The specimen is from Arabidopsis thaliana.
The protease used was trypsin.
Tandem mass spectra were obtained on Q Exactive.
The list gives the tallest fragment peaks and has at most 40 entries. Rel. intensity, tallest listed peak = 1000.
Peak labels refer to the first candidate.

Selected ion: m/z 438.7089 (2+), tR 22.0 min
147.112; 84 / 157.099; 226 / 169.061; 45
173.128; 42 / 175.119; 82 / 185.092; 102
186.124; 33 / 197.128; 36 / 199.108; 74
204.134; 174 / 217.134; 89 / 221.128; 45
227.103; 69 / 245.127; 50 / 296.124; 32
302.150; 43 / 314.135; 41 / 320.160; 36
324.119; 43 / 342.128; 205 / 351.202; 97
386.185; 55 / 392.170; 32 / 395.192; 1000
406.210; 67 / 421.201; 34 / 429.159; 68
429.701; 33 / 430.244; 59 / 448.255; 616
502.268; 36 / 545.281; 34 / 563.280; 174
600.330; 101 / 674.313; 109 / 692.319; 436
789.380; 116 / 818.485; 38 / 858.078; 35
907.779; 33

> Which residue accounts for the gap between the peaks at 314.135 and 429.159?
Observed 115.024, residue mass 115.027, matched to aspartate (D).

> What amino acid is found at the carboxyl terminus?
That is lysine (K).

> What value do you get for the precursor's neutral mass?
The expression (m/z − 1.00728) × 2 evaluates to 875.403 Da.

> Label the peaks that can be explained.
147.11 is y1; 157.10 is a2; 185.09 is b2; 186.12 is y2-18; 199.11 is int PE-28; 204.13 is y2; 217.13 is int PF-28; 227.10 is int PE; 245.13 is int PF; 296.12 is b3-18; 302.15 is int PFG; 314.14 is b3; 324.12 is int PED-18; 342.13 is int PED; 351.20 is y3; 386.19 is y7-18^2; 395.19 is y7^2; 429.16 is b4; 429.70 is precursor-18^2; 430.24 is y4-18; 448.26 is y4; 563.28 is y5; 674.31 is y6-18; 692.32 is y6; 789.38 is y7

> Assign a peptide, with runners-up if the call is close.
SPEDPFGK (0.99)

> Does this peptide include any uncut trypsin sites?
The peptide contains none.

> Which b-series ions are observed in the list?
b2, b3 and b4.

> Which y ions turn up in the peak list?
y1, y2, y3, y4, y5, y6 and y7.